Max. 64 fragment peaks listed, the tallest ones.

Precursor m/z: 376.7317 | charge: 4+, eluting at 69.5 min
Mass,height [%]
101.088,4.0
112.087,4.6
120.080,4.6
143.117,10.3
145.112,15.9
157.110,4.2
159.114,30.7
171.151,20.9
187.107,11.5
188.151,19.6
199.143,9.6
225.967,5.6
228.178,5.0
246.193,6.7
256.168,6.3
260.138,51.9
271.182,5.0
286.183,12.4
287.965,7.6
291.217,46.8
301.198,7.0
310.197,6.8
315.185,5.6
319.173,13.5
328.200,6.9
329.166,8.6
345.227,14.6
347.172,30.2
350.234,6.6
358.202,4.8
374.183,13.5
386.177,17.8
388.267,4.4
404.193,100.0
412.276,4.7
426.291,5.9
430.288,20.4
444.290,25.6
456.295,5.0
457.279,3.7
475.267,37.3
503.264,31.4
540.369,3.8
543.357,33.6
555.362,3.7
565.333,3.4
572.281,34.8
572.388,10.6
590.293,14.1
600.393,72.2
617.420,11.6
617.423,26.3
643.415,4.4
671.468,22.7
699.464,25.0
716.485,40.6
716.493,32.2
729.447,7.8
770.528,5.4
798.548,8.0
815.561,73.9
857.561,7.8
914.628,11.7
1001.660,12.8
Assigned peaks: b3+ 404.19; y6+ 815.56; y4-NH3+ 600.39; b1+ 260.14; y1+ 291.22; a4+ 475.27; b5-H2O+ 572.28; y5+ 716.49; b4+ 503.26; internal-VS-CO 159.11; b2+ 347.17; y5-NH3+ 699.46; y2-NH3+ 430.29; b3-H2O+ 386.18; b5+ 590.29; a2+ 319.17; y8+ 1001.66; y7+ 914.63; y4+ 617.42; internal-VS 187.11; y6-NH3+ 798.55; y5-NH3++ 350.23; internal-VVG 256.17; imm. R-NH3 112.09
Leading candidate: (+144.10)-DSGVSVVVGLRK(+144.10)
Reliability: very strong, 99%
Chemical formula: C60[13C]6H118N18[15N]2O19 | Calculated mass: 1502.9024 Da | Matched intensity: 63% | Cleavages seen: 9 of 11 | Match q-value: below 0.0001 | Taxon: Acidithiobacillus ferrooxidans | Measured neutral mass: 1502.898 Da

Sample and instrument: The sample material stems from Acidithiobacillus ferrooxidans ATCC 53993. Experimental condition: strain: ATCC 53993; material: cells; itraq mix: control (114), adapted to 100 mM CdSO4 (115), 60 min shock in 75 mM CdSO4 (116). Peptides were produced with trypsin as the protease. MS instrument: TripleTOF 5600.